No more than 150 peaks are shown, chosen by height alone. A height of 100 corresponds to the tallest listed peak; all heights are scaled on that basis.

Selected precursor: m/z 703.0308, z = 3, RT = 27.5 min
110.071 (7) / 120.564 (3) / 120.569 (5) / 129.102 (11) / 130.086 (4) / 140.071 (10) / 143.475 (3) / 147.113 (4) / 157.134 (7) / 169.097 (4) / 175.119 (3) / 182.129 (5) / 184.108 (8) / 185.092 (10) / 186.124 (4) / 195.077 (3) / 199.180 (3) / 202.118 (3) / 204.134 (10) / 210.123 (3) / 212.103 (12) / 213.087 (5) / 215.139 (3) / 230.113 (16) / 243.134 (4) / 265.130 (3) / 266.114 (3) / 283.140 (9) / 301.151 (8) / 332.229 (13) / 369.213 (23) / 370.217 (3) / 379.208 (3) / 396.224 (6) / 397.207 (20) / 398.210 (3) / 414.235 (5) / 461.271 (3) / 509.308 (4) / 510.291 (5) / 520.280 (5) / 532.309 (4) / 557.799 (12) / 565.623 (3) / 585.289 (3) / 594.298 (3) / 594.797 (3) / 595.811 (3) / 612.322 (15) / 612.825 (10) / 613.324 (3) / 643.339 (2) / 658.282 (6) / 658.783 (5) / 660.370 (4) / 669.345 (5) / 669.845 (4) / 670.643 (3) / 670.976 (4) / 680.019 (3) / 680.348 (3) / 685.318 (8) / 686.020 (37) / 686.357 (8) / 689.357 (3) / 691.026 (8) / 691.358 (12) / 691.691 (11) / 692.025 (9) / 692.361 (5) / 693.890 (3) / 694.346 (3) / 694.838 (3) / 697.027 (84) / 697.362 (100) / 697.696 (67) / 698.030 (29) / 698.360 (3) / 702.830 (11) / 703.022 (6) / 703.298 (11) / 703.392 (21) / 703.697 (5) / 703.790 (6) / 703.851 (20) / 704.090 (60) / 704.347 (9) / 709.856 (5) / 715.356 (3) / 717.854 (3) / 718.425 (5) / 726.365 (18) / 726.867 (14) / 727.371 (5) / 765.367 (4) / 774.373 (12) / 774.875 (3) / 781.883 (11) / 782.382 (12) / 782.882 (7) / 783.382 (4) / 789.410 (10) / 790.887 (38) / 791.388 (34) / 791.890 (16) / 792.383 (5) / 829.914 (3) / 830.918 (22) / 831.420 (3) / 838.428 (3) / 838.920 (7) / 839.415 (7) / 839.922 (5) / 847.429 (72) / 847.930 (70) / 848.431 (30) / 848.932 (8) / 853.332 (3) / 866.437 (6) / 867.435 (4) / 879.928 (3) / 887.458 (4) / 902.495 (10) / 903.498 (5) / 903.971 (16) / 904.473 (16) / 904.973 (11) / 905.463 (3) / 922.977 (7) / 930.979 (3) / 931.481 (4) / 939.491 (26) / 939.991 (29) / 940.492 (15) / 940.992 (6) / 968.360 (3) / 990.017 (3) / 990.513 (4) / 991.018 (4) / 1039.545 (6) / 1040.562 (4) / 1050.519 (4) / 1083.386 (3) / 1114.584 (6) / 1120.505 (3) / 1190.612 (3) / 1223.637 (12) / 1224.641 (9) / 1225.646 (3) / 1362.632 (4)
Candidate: QTAIIENNPSHLEQAEK(+57.02)K
How sure: moderate
Measured neutral mass: 2106.071 Da
Marked peaks:
prec-H2O^3 isotope	697.362
prec-H2O^3	697.027
y14^2	847.429
y14^2 isotope	847.930
prec-H2O^3 2nd isotope	697.696
y13^2	790.887
y13^2 isotope	791.388
y14^2 2nd isotope	848.431
prec-H2O^3 3rd isotope	698.030
y16^2 isotope	939.991
y16^2	939.491
b4-NH3	397.207
y12^2	726.365
y13^2 2nd isotope	791.890
b2	230.113
y15^2 isotope	904.473
y15^2	903.971
y10^2	612.322
y16^2 2nd isotope	940.492
y12^2 isotope	726.867
y2	332.229
y13-H2O^2 isotope	782.382
y10	1223.637
b2-H2O	212.103
y15^2 2nd isotope	904.973
y13-H2O^2	781.883
y1-H2O	129.102
y7	902.495
y10^2 isotope	612.825
y6	789.410
int. PS	185.092
b3-H2O	283.140
y10 isotope	1224.641
y14^2 3rd isotope	848.932
b3	301.151
imm(H)	110.071
y13-H2O^2 2nd isotope	782.882
y14-NH3^2	838.920
y14-NH3^2 isotope	839.415
y8	1039.545
y16^2 3rd isotope	940.992
b8-H2O	866.437
b4-H2O	396.224
b5-NH3	510.291
b4	414.235
y14-NH3^2 2nd isotope	839.922
b2-NH3	213.087
y8^2	520.280
y12^2 2nd isotope	727.371
y7 isotope	903.498
y11^2	669.345
y17^2 isotope	990.513
y5	660.370
y1-NH3	130.086
y17^2 2nd isotope	991.018
y1	147.113
b5-H2O	509.308
b8-H2O isotope	867.435
y13-H2O^2 3rd isotope	783.382
y16-NH3^2 isotope	931.481
int. IE	243.134
b10-H2O	1050.519
y11^2 isotope	669.845
y4	532.309
b13-H2O^2	715.356
y12-NH3^2	717.854
y17^2	990.017
b4-NH3 isotope	398.210
a2	202.118
y16-NH3^2	930.979
y3	461.271
y14-H2O^2	838.428
b11-H2O^2 isotope	594.797
y10^2 2nd isotope	613.324
y10 2nd isotope	1225.646
b11-H2O^2	594.298
int. IE-CO	215.139
y5-NH3	643.339

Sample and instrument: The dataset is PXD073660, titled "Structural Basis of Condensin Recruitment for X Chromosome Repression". The sample analysed here came from Caenorhabditis elegans. Sample details: treatment: BS3 cross-linking; dose: 0.5 mM BS3; extract: in-gel trypsin digest of cross-linked bands. Digest: trypsin. Instrument for these spectra: Orbitrap Ascend.